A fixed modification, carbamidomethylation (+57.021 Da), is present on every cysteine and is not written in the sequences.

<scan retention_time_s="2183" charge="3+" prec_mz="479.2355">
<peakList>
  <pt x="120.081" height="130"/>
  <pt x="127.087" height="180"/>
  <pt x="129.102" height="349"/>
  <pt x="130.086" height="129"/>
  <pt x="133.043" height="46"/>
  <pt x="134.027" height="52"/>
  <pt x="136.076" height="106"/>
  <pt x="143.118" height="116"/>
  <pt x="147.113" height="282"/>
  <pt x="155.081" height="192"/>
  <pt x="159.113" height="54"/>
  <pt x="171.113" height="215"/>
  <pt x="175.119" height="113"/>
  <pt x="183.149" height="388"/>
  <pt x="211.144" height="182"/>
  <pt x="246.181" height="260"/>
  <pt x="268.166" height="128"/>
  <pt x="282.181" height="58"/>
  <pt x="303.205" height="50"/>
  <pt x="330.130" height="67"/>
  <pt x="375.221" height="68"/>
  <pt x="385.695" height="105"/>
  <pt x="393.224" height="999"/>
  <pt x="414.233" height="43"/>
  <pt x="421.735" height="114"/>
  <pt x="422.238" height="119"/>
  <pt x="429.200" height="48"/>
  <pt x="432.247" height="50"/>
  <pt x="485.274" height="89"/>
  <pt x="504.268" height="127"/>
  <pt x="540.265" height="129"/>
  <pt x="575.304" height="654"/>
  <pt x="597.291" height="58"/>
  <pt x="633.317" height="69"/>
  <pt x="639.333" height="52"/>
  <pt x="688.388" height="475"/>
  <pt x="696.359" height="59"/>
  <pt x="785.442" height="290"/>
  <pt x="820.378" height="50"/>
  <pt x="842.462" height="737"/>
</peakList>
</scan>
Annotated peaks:
129.102	y1-H2O
130.086	y1-NH3
133.043	Imm-C(cam)
147.113	y1
211.144	b2-NH3
246.181	y2
303.205	y3
414.233	b4
432.247	y4
485.274	b5
820.378	y7
Potential peptides:
  KVDAAMCN(+0.98)IEGVK, probability 95%
Mods: deamidation on N8; Formula: C59H102N16O21S2; Monoisotopic mass: 1434.6847 Da; Matched intensity: 21%; Bonds covered: 7 of 12; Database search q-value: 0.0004; Precursor neutral mass: 1434.685 Da

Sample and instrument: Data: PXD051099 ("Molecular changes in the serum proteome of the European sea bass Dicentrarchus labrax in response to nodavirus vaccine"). The sample derives from Dicentrarchus labrax. Conditions of this sample: material: blood serum. The proteins had been digested by trypsin. The measurements were made on Orbitrap Exploris 480.